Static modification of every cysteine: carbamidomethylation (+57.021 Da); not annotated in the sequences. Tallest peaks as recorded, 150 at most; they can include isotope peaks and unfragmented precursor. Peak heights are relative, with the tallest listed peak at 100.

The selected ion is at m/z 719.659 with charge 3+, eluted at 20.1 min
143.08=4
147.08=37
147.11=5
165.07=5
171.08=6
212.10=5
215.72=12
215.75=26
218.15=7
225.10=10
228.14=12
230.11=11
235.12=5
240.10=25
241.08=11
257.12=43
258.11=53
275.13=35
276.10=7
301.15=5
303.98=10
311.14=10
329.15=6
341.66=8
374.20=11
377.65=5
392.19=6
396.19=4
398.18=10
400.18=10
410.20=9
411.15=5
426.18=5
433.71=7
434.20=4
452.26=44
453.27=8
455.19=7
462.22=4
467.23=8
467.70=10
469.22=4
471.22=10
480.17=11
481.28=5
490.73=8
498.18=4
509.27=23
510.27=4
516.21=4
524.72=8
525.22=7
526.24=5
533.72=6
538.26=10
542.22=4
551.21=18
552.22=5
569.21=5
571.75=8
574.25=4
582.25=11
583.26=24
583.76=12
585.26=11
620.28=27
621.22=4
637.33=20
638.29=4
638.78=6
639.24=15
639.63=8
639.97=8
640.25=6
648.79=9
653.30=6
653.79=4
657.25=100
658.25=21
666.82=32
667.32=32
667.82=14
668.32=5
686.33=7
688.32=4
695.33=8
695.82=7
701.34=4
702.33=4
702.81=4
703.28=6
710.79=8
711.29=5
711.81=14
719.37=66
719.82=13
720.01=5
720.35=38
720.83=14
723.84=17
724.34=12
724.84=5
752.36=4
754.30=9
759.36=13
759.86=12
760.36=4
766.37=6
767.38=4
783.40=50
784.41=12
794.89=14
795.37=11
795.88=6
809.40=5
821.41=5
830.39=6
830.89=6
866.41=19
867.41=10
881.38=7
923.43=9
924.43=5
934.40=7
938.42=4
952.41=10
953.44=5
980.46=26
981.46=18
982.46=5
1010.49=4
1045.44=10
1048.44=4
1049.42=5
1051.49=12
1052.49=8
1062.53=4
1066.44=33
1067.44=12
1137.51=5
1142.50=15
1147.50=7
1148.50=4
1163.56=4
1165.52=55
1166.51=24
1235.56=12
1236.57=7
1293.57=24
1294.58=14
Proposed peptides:
1. FMDLDELQNQGRSDGFER [0.90]
Chemical formula: C90H137N27O33S
Intensity explained: 16%
Observed mass: 2155.955 Da
Peak identities: 1165.52 -> y10, 1166.51 -> y10 isotope, 1293.57 -> y11, 583.26 -> y10(2+), 866.41 -> y7, 1294.58 -> y11 isotope, 759.36 -> y13-18(2+), 759.86 -> y13-18(2+) isotope, 583.76 -> y10(2+) isotope, 1051.49 -> y9, 867.41 -> y7 isotope, 923.43 -> y8, 695.33 -> y12-17(2+), 1052.49 -> y9 isotope, 1147.50 -> y10-18, 433.71 -> y7(2+), 638.78 -> y11-17(2+), 526.24 -> y9(2+), 924.43 -> y8 isotope, 760.36 -> y13-18(2+) 2nd isotope, 462.22 -> y8(2+), 638.29 -> y11-18(2+), 1148.50 -> y10-18 isotope, 434.20 -> y7(2+) isotope

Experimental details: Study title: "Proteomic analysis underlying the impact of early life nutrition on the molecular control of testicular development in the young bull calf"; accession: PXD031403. Sample from Bos taurus. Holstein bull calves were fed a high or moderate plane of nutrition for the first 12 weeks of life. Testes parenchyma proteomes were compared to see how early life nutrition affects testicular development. Experimental condition: material: testes parenchyma. Proteolysis was carried out with trypsin. The measurements used Q Exactive as the mass spectrometer and HCD for fragmentation.